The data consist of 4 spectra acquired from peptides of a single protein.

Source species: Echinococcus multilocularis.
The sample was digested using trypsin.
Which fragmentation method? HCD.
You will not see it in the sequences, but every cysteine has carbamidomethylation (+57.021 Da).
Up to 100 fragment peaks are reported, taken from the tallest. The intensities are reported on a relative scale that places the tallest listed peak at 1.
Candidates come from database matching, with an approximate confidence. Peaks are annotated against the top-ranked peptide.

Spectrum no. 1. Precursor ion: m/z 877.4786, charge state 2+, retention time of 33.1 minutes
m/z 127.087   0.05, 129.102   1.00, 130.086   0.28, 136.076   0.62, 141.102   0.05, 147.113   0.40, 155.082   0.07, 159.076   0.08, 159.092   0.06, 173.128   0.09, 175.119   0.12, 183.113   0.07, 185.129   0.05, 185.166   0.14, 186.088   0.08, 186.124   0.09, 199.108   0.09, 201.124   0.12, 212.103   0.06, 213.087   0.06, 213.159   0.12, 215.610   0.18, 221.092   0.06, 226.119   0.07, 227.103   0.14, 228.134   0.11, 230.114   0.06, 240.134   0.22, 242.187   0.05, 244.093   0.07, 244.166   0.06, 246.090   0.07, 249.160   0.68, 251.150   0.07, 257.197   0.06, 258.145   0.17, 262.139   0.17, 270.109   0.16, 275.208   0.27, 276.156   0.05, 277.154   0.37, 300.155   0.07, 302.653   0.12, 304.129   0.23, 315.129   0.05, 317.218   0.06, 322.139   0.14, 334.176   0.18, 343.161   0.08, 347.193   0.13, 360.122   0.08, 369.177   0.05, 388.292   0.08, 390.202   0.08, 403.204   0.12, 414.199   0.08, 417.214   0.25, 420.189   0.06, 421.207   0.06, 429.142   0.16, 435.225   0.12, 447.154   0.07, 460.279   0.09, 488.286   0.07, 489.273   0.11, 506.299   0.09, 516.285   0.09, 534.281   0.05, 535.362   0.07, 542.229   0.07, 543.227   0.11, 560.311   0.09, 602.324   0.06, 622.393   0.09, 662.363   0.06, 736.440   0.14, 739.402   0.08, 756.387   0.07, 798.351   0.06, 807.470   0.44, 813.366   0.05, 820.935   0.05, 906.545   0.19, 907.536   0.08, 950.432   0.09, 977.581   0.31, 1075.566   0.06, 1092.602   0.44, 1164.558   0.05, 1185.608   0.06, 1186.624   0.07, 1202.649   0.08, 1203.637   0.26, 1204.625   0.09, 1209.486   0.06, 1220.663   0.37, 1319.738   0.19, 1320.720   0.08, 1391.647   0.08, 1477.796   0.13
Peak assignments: 147.11 -> y1 +K, 275.21 -> y2 +K, 388.29 -> y3 +I, 535.36 -> y4 +F, 622.39 -> y5 +S, 736.44 -> y6 +N, 807.47 -> y7 +A, 906.55 -> y8 +V, 977.58 -> y9 +A, 1092.60 -> y10 +D, 1220.66 -> y11 +Q, 1319.74 -> y12 +V, 1477.80 -> y14 +GT, 739.40 -> y14++, 820.94 -> y15++ +Y, 277.15 -> b2 +LY, 334.18 -> b3 +G, 435.23 -> b4 +T, 129.10 -> y1-H2O, 130.09 -> y1-NH3, 257.20 -> y2-H2O, 1075.57 -> y10-NH3, 1202.65 -> y11-H2O, 1203.64 -> y11-NH3, 602.32 -> y11-NH3++, 417.21 -> b4-H2O, 516.29 -> b5-H2O, 249.16 -> a2, 159.08 -> internal-GT, 173.13 -> internal-TV-CO, 183.11 -> internal-TV-H2O, 186.09 -> internal-AN, 201.12 -> internal-TV, 221.09 -> internal-YG, 228.13 -> internal-VQ, 240.13 -> internal-GTV-H2O, 242.19 -> internal-IK, 244.09 -> internal-QD, 258.15 -> internal-GTV, 304.13 -> internal-YGT-H2O, 315.13 -> internal-QDA, 322.14 -> internal-YGT, 343.16 -> internal-VQD, 414.20 -> internal-VQDA, 420.19 -> internal-ANSF, 421.21 -> internal-YGTV, 136.08 -> immonium Y
Best match: LYGTVQDAVANSFIKK
Match probability: 99%
Other candidates: none

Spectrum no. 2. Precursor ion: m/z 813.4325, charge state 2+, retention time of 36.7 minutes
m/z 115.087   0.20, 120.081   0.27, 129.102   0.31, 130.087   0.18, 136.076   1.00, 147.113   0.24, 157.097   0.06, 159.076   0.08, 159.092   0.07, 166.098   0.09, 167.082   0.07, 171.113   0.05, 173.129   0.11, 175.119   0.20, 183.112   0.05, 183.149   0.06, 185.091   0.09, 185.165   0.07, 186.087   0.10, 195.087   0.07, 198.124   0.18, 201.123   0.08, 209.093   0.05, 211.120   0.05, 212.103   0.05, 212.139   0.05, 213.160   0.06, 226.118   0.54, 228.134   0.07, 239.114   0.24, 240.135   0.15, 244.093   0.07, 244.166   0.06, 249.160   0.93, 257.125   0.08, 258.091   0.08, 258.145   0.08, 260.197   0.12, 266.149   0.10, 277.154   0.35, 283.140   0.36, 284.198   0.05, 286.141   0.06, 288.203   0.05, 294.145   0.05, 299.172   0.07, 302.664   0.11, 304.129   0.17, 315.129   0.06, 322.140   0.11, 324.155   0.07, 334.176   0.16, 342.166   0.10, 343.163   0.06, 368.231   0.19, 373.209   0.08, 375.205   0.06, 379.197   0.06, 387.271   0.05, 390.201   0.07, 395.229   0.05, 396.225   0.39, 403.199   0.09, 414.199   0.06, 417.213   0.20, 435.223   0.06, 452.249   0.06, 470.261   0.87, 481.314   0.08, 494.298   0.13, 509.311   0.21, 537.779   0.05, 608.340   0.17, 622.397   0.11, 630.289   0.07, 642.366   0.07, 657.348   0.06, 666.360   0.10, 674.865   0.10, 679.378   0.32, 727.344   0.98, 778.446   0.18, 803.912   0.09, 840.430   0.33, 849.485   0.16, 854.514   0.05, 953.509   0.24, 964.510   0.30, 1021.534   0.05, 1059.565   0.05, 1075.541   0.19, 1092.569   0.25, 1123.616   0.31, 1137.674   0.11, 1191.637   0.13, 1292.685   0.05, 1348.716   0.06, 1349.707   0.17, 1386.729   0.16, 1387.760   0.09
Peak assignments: 147.11 -> y1 +K, 260.20 -> y2 +I, 494.30 -> y4 +SF, 608.34 -> y5 +N, 679.38 -> y6 +A, 778.45 -> y7 +V, 849.49 -> y8 +A, 964.51 -> y9 +D, 1092.57 -> y10 +Q, 1191.64 -> y11 +V, 1292.69 -> y12 +T, 1349.71 -> y13 +G, 277.15 -> b2 +LY, 334.18 -> b3 +G, 435.22 -> b4 +T, 129.10 -> y1-H2O, 130.09 -> y1-NH3, 1075.54 -> y10-NH3, 537.78 -> y10-H2O++, 417.21 -> b4-H2O, 249.16 -> a2, 240.14 -> internal-GTV-H2O, 258.15 -> internal-GTV, 286.14 -> internal-DAV, 304.13 -> internal-YGT-H2O, 315.13 -> internal-QDA, 322.14 -> internal-YGT, 343.16 -> internal-VQD, 414.20 -> internal-VQDA, 120.08 -> immonium F, 136.08 -> immonium Y
Best match: LYGTVQDAVANSFIK
Match probability: 99%
Other candidates: none

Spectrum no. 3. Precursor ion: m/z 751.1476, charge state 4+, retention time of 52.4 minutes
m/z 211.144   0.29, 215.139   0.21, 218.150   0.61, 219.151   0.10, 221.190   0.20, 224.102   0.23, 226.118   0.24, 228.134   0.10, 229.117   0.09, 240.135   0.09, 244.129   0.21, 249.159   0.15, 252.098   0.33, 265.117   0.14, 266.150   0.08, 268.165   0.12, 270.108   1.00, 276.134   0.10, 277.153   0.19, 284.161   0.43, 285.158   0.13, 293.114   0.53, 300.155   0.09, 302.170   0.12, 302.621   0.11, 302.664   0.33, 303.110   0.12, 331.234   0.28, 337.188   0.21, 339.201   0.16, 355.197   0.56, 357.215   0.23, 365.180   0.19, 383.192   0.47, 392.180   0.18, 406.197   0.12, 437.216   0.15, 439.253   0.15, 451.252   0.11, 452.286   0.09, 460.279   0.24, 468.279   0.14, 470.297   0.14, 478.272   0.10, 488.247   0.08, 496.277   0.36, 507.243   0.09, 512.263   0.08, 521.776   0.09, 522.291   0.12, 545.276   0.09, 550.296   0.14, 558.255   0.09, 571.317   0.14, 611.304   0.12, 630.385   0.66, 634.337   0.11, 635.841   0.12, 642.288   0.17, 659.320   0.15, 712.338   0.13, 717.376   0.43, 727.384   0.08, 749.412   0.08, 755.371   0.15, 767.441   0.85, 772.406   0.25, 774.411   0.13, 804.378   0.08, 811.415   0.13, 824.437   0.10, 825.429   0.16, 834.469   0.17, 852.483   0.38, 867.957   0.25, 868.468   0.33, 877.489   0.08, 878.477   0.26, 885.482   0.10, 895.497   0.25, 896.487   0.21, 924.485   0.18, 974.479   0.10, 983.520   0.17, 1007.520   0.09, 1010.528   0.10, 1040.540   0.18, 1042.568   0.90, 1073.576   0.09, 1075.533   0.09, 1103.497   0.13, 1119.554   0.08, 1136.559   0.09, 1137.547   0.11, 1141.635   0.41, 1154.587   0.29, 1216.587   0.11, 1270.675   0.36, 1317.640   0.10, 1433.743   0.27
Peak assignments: 218.15 -> y2 +AK, 331.23 -> y3 +I, 460.28 -> y4 +E, 630.39 -> y6 +GL, 767.44 -> y7 +H, 895.50 -> y8 +Q, 1042.57 -> y9 +F, 1141.64 -> y10 +V, 571.32 -> y10++, 1270.68 -> y11 +E, 635.84 -> y11++, 1433.74 -> y12 +Y, 717.38 -> y12++, 824.44 -> y14++ +TL, 867.96 -> y15++ +S, 270.11 -> b3 +DGP, 383.19 -> b4 +L, 496.28 -> b5 +I, 611.30 -> b6 +D, 852.48 -> b8 +KL, 983.52 -> b9 +M, 1040.54 -> b10 +G, 1154.59 -> b11 +N, 634.34 -> b12++ +L, 877.49 -> y8-H2O, 878.48 -> y8-NH3, 439.25 -> y8-H2O++, 252.10 -> b3-H2O, 365.18 -> b4-H2O, 478.27 -> b5-H2O, 834.47 -> b8-H2O, 512.26 -> b10-NH3++, 1137.55 -> b11-NH3, 355.20 -> a4, 468.28 -> a5, 211.14 -> internal-PL, 215.14 -> internal-TL, 228.13 -> internal-NL, 229.12 -> internal-ID, 244.13 -> internal-DK, 249.16 -> internal-LY-CO, 265.12 -> internal-YE-CO, 268.17 -> internal-GPL, 276.13 -> internal-FQ, 277.15 -> internal-LY, 284.16 -> internal-LST-H2O, 293.11 -> internal-YE, 300.16 -> internal-GLE, 302.17 -> internal-LST, 303.11 -> internal-MGN, 357.22 -> internal-IDK, 392.18 -> internal-YEV, 406.20 -> internal-LYE, 437.22 -> internal-HGLE, 470.30 -> internal-LIDK, 507.24 -> internal-TLYE
Best match: DGPLIDKLMGNLSTLYEVFQHGLEIAK
Match probability: 99%
Other candidates: none

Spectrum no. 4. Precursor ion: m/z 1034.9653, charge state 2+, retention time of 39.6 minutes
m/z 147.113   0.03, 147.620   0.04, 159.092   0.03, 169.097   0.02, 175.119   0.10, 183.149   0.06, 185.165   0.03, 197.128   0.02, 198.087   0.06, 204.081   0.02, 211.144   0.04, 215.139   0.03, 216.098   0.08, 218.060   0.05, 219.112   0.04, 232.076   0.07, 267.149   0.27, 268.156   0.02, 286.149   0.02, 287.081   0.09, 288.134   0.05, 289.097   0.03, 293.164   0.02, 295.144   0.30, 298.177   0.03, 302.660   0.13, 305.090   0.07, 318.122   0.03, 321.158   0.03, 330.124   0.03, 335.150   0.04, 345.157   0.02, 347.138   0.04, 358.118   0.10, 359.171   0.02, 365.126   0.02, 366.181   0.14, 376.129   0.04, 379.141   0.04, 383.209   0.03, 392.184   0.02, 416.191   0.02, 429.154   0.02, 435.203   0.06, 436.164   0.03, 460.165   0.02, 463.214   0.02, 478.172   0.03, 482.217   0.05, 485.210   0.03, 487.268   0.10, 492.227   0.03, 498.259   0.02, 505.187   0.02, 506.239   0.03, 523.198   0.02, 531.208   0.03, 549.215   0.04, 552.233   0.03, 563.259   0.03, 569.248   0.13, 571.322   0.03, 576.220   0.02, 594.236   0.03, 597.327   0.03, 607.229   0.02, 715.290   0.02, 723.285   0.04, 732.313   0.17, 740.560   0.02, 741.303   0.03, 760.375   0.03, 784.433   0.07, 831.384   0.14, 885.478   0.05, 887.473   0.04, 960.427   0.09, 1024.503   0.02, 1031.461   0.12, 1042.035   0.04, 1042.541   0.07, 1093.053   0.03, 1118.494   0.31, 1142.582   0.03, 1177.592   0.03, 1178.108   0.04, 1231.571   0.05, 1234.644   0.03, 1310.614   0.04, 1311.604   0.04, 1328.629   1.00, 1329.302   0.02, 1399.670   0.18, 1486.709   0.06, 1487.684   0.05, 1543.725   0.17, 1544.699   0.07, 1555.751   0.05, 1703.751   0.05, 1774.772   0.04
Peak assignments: 175.12 -> y1 +R, 335.15 -> y2 +C, 482.22 -> y3 +F, 569.25 -> y4 +S, 732.31 -> y5 +Y, 831.38 -> y6 +V, 960.43 -> y7 +E, 1031.46 -> y8 +A, 1118.49 -> y9 +S, 1231.57 -> y10 +I, 1328.63 -> y11 +P, 1399.67 -> y12 +A, 1486.71 -> y13 +S, 1543.73 -> y14 +G, 1703.75 -> y15 +C, 295.14 -> b2 +FF, 366.18 -> b3 +A, 741.30 -> b7, 318.12 -> y2-NH3, 715.29 -> y5-NH3, 1310.61 -> y11-H2O, 1311.60 -> y11-NH3, 267.15 -> a2, 169.10 -> internal-AP, 183.15 -> internal-PI-CO, 198.09 -> internal-GSA-H2O, 204.08 -> internal-AC-CO, 211.14 -> internal-PI, 216.10 -> internal-GSA, 218.06 -> internal-CG, 219.11 -> internal-FA, 232.08 -> internal-AC, 287.08 -> internal-CGS-H2O, 289.10 -> internal-ACG, 298.18 -> internal-PIS, 305.09 -> internal-CGS, 376.13 -> internal-ACGS, 379.14 -> internal-FAC, 392.18 -> internal-EVY, 436.16 -> internal-FACG, 498.26 -> internal-PISAE, 597.33 -> internal-PISAEV
Best match: FFACGSAPISAEVYSFCR
Match probability: 99%
Other candidates: none

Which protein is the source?
long-chain-fatty-acid--CoA ligase (EmuJ_000445600, A0A068XYB0).

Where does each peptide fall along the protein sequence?
DGPLIDKLMGNLSTLYEVFQHGLEIAK (72-98), LYGTVQDAVANSFIK (368-382), LYGTVQDAVANSFIKK (368-383), FFACGSAPISAEVYSFCR (426-443).

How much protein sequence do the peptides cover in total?
Residue count: 61 covered of 714 total (9%).